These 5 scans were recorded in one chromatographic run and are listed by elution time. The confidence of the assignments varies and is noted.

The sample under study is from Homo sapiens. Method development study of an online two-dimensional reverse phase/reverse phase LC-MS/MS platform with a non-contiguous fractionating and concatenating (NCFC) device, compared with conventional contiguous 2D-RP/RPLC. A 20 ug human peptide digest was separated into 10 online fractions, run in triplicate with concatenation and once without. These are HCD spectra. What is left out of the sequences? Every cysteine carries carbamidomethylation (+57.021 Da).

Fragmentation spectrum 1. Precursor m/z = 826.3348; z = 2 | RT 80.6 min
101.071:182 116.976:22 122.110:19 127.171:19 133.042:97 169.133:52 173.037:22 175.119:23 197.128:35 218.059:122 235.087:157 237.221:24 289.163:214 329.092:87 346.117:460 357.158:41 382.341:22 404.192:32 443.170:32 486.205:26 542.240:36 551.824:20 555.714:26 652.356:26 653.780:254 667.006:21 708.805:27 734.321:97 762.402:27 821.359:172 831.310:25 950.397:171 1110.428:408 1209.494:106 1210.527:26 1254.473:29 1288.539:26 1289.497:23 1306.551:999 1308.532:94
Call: CGQPVCESGCLN[Deamidated]GGR - confident
Chemical formula: C62H102N22O25S3 | Mass error: +0.1 ppm | Cleavages seen: 10 of 14
Assignments: Imm-Q (101.071), a_1 (133.042), internal PV-CO (169.133), y_1 (175.119), internal PV (197.128), b_2 (218.059), y_3 (289.163), b_3-NH3 (329.092), b_3 (346.117), internal PVC (357.158), y_4 (404.192), b_4 (443.170), internal PVCE (486.205), b_5 (542.240), y_10^2 (555.714), y_12^2 (653.780), y_13-H2O^2 (708.805), y_7 (734.321), y_8 (821.359), b_7 (831.310), y_9 (950.397), y_10 (1110.428), y_11 (1209.494), y_12-H2O (1288.539), y_12 (1306.551)

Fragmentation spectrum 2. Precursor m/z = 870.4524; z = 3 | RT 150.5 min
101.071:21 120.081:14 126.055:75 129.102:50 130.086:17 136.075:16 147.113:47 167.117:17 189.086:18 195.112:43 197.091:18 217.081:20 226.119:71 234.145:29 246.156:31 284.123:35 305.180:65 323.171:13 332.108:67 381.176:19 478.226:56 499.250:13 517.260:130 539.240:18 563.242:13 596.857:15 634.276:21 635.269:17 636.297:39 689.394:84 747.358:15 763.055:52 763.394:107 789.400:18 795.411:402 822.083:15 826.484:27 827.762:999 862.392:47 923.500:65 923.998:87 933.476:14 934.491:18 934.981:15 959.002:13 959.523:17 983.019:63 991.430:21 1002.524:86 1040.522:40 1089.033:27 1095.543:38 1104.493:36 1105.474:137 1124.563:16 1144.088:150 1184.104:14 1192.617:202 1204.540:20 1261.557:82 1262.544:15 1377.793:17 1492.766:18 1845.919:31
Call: GAPPPADSAPQQN[Deamidated]GQPLRPLVPDASK - leaning or GAPPPADSAPQ[Deamidated]QNGQPLRPLVPDASK - doubtful or GAPPPADSAPQQ[Deamidated]NGQPLRPLVPDASK - doubtful
Assignments, taking the likeliest candidate: a_2 (101.071), y_1-H2O (129.102), y_1-NH3 (130.086), y_1 (147.113), b_3 (226.119), y_2 (234.145), internal PAD (284.123), y_3 (305.180), b_4 (323.171), internal PPAD (381.176), internal PPPAD (478.226), y_5-H2O (499.250), y_5 (517.260), y_11^2 (596.857), y_13^2 (689.394), y_23^3 (795.411), y_24^3 (827.762), y_17^2 (923.500), y_17^2 isotope (923.998), y_18^2 (959.002), y_19^2 (1002.524), y_21^2 (1095.543), y_22^2 (1144.088), y_23-NH3^2 (1184.104), y_23^2 (1192.617), y_13 (1377.793)

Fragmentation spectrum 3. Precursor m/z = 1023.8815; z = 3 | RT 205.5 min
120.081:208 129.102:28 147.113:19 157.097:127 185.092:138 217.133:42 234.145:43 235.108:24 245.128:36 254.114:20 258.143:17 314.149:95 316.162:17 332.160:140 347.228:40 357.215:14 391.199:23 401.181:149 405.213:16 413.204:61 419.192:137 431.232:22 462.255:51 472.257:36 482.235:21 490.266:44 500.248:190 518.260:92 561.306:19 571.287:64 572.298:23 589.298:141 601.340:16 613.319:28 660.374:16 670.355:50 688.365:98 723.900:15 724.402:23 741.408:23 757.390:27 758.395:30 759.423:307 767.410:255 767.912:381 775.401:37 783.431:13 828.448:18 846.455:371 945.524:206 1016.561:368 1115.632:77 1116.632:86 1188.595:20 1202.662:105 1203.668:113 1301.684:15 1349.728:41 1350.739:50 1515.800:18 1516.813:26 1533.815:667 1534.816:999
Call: PVGVNVTYGGDPIPK[Acetyl]SPFSVAVSPSLDLSK - tentative or [Acetyl]-PVGVNVTYGGDPIPKSPFSVAVSPSLDLSK - tentative
Assignments, taking the likeliest candidate: Imm-F (120.081), y_1-H2O (129.102), y_1 (147.113), internal VG (157.097), internal SP (185.092), internal PF-CO (217.133), y_2 (234.145), internal FS (235.108), internal PF (245.128), internal K[Acetyl]S (258.143), internal SPF-H2O (314.149), internal SPF (332.160), y_3 (347.228), internal SVAV (357.215), internal FSVA (405.213), internal PSLD (413.204), internal SPFS (419.192), y_4 (462.255), internal PSLDLS (613.319), y_14^2 (723.900), y_14^2 isotope (724.402), y_7-H2O (741.408), y_7 (759.423), y_15^2 (767.410), y_15^2 isotope (767.912), y_8-H2O (828.448), y_8 (846.455), y_9 (945.524), y_10 (1016.561), y_11 (1115.632), y_11 isotope (1116.632), y_12 (1202.662), y_12 isotope (1203.668), y_13 (1349.728), y_13 isotope (1350.739), y_15-H2O (1515.800), y_15-H2O isotope (1516.813), y_15 (1533.815), y_15 isotope (1534.816)

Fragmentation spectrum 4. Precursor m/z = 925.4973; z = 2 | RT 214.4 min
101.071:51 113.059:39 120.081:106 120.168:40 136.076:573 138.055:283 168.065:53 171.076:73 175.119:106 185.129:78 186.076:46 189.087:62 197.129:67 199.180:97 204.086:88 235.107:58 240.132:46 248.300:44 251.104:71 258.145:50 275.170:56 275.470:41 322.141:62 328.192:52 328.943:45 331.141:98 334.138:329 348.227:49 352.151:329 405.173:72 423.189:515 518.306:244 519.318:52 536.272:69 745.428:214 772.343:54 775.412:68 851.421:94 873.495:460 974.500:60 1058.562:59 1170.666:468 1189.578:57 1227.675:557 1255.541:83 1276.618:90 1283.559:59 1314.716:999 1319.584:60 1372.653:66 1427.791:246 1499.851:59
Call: TSYAISGPTVQGGLPVFR - confident
Chemical formula: C84H132N22O25 | Mass error: +3.6 ppm | Cleavages seen: 10 of 17
Assignments: Imm-Q (101.071), Imm-F (120.081), Imm-Y (136.076), b_2-H2O (171.076), y_1 (175.119), internal AI (185.129), b_2 (189.087), internal PV (197.129), internal YA (235.107), internal ISG-H2O (240.132), internal SY (251.104), internal ISG (258.145), internal SYA (322.141), b_3-H2O (334.138), b_3 (352.151), b_4-H2O (405.173), b_4 (423.189), y_4 (518.306), b_5 (536.272), y_7 (745.428), y_8 (873.495), y_11 (1170.666), y_12 (1227.675), y_13 (1314.716), y_14 (1427.791)

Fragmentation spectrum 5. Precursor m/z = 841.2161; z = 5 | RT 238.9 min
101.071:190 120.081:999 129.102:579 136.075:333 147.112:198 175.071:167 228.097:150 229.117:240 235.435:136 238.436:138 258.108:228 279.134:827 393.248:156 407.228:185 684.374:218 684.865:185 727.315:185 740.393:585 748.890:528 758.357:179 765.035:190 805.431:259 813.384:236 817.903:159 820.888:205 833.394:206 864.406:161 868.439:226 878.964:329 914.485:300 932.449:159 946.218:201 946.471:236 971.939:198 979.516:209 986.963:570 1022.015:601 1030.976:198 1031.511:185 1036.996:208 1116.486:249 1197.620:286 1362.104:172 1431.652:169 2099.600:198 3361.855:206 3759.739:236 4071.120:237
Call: SSTGSPTSPLNAEKLESEEDVSQAFLEAVAEEKPHVKPY via the M+1 peak - leaning or SSTGSPTSPLN[Deamidated]AEKLESEEDVSQAFLEAVAEEKPHVKPY - doubtful
Assignments, taking the likeliest candidate: Imm-Q (101.071), Imm-F (120.081), Imm-Y (136.075), b_2 (175.071), b_3-H2O (258.108), y_2 (279.134), y_3 (407.228), y_12^2 (684.374), y_13^2 (748.890), y_14^2 (805.431), y_15^2 (878.964), y_16^2 (914.485), y_10 (1197.620)